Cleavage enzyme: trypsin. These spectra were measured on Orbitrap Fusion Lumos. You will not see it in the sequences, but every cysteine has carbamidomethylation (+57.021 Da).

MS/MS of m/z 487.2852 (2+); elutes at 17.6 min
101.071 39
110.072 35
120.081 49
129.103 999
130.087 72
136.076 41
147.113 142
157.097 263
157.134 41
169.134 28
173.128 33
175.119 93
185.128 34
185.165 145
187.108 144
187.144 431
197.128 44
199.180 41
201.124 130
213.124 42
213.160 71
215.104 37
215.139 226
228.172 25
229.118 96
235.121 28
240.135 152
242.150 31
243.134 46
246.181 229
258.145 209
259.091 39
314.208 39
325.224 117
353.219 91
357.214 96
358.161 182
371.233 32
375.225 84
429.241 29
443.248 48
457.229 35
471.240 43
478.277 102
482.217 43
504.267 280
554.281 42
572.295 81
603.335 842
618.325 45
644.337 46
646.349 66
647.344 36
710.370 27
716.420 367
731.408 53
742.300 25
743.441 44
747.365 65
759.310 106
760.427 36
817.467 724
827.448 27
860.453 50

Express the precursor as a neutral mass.
It comes to 972.556 Da, via (m/z − 1.00728) × 2.

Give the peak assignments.
mz,ion
147.113,y(1)
246.181,y(2)
375.225,y(3)
504.267,y(4)
603.335,y(5)
716.420,y(6)
817.467,y(7)
157.097,b(2)
258.145,b(3)
371.233,b(4)
827.448,b(8)
130.087,y(1)-NH3
228.172,y(2)-H2O
357.214,y(3)-H2O
240.135,b(3)-H2O
353.219,b(4)-H2O
710.370,b(7)-H2O
129.103,a(2)
478.277,p-H2O++
173.128,internal VT-CO
185.165,internal LV-CO
187.144,internal TL-CO
197.128,internal TL-H2O
201.124,internal VT
213.160,internal LV
215.139,internal TL
229.118,internal VE
259.091,internal EE
314.208,internal VTL
358.161,internal VEE
443.248,internal TLVE
457.229,internal VEEV

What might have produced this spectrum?
GVTLVEEVK, 0.90

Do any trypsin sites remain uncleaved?
It has none.

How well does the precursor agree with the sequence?
The theoretical value, m/z 487.2819, yields a relative error of +6.9 ppm.

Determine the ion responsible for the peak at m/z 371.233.
What appears at m/z 371.233 is b(4), namely the first 4 residues (GVTL), charge 1+.